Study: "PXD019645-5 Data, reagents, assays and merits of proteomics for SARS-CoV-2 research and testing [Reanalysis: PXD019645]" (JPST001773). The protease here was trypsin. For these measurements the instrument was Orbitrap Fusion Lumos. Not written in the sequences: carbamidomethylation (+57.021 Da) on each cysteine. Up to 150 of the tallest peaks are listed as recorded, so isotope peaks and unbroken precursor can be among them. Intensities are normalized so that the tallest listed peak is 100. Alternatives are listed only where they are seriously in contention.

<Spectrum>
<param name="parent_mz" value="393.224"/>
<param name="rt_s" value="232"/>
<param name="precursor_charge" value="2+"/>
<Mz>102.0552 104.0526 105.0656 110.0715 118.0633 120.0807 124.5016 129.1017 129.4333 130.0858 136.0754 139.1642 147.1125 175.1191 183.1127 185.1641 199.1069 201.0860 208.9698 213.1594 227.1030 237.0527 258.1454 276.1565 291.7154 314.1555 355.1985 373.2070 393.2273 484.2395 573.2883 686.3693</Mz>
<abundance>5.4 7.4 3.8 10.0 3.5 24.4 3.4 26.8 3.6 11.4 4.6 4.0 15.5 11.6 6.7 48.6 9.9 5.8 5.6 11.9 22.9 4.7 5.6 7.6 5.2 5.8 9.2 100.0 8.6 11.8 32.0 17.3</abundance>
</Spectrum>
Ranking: {"VLAEPEK": 0.98}
Mods: none
Chemical formula: C35H60N8O12
Explained intensity: 75%
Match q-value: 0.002
Neutral mass: 784.433 Da
Order not shown by the fragments: A3-E4
Marked peaks: 102.0552 -> E immonium, 129.1017 -> y1-H2O, 130.0858 -> y1-NH3, 147.1125 -> y1, 185.1641 -> a2, 199.1069 -> internal-EP-CO, 201.0860 -> internal-AE, 213.1594 -> b2, 227.1030 -> internal-EP, 258.1454 -> y2-H2O, 276.1565 -> y2, 355.1985 -> y3-H2O, 373.2070 -> y3, 484.2395 -> y4-H2O, 573.2883 -> y5, 686.3693 -> y6